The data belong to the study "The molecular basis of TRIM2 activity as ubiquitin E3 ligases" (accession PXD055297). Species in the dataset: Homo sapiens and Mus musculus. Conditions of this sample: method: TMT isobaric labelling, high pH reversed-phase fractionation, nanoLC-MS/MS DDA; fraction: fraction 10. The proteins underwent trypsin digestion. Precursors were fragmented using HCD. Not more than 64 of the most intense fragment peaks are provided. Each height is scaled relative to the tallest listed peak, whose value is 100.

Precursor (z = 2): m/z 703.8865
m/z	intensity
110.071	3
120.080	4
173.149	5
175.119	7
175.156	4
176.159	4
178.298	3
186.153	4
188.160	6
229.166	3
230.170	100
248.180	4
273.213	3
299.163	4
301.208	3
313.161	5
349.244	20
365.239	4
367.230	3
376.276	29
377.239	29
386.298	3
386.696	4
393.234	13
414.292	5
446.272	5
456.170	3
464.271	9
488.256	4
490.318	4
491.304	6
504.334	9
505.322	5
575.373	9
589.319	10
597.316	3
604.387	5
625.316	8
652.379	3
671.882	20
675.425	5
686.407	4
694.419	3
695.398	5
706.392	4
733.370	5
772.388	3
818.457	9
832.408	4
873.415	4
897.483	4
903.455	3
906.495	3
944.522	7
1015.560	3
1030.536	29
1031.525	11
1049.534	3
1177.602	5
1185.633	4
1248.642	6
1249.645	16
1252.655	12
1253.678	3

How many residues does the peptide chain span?
It contains 8 residues.

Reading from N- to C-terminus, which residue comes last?
The residue is lysine (K).

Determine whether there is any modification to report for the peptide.
Yes: a TMT 6/10/11-plex tag on the N-terminus and a TMT 6/10/11-plex tag on K8.

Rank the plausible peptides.
[+229.1629]-FPDDQAQK[+229.1629] (confidence 90%)

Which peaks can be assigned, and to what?
immonium F (120.08) | tag ion (230.17) | a1 (349.24) | y1 (376.28) | b1 (377.24) | internal PDDQ (456.17) | y2 (504.33) | y3 (575.37) | b3 (589.32) | y4-NH3 (686.41) | y5 (818.46) | b5 (832.41) | y7 (1030.54)

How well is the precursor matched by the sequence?
Referenced to the computed m/z of 703.8876, the error is -1.6 ppm.

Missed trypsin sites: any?
None were missed.